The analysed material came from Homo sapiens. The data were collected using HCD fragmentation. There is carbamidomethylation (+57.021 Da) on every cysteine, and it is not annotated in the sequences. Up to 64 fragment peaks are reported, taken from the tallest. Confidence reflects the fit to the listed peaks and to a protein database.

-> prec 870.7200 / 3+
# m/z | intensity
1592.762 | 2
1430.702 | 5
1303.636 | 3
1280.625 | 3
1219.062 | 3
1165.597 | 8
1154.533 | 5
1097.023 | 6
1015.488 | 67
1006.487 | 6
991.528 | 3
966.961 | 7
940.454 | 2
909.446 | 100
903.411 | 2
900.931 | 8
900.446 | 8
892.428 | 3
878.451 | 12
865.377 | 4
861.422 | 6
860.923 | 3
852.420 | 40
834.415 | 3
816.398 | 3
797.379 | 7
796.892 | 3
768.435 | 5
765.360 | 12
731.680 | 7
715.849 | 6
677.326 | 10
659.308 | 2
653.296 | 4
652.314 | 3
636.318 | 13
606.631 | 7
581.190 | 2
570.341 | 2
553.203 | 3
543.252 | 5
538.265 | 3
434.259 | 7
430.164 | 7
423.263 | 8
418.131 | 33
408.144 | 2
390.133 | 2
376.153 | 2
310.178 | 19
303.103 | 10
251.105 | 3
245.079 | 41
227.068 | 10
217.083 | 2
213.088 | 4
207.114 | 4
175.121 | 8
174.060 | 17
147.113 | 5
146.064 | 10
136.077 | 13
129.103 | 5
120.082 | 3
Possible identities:
1) (+42.01)-MEDYPDPQSANHMNSSLLSLYR, 90%
Chemical formula: C111H168N30O39S2
Explained intensity: 71%
Bonds covered: 9 of 21
Source protein: Nuclear valosin-containing protein-like (NVL, O15381)
Order not fixed by the main ion series: S9-Y21
Marked peaks: immonium Y 136.077; a1 146.064; b1 174.060; y1 175.121; int PD 213.088; int ED-CO 217.083; int ED-H2O 227.068; int ED 245.079; b2 303.103; int DYP 376.153; a3 390.133; b3 418.131; b4 581.190; y11-NH3++ 652.314; y19+++ 731.680; y14++ 796.892; y15-NH3++ 852.420; y15++ 860.923; y15++ M+1 861.422; y16-H2O++ 900.446; y16-NH3++ 900.931; y16++ 909.446; y17++ 966.961; y18-H2O++ 1006.487; y18++ 1015.488; y19++ 1097.023; y20++ 1154.533; y10-H2O 1165.597; y21++ 1219.062; y11-NH3 1303.636; y14 1592.762